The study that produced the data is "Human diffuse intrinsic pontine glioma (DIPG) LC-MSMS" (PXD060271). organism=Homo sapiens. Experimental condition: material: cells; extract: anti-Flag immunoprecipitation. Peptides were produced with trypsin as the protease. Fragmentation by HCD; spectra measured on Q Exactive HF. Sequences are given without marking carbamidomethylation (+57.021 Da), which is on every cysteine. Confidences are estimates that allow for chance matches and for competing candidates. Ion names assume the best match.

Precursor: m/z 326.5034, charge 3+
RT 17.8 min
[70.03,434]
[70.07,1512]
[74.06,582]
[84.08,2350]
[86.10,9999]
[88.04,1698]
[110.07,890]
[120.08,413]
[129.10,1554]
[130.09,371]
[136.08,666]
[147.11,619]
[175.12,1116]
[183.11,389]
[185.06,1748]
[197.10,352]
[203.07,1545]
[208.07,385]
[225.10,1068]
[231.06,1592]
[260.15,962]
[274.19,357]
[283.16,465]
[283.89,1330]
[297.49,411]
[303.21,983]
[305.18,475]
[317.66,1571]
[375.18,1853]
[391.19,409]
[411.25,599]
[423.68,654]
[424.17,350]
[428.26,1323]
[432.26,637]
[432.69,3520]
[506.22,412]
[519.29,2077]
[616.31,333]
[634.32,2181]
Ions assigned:
* 175.12 = y1+ +R
* 274.19 = y2+ +V
* 411.25 = y3+ +H
* 305.18 = y5++ +PT
* 297.49 = y8+++ +HGS
* 225.10 = b2+ +SH
* 197.10 = a2+
* 70.07 = imm P
* 74.06 = imm T
* 110.07 = imm H
Peptide: SHGSPTHVR
Certainty: 0.90
Molecular formula: C40H64N16O13 | Calculated mass: 976.4839 Da | Precursor mass error: +4.6 ppm | Explained intensity: 15% | Bonds covered: 6 of 8 | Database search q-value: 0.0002 | Source protein: Isoform 5 of Regulation of nuclear pre-mRNA domain-containing protein 2 (RPRD2, Q5VT52-5) | Position in protein: 911-919 | Observed mass: 976.488 Da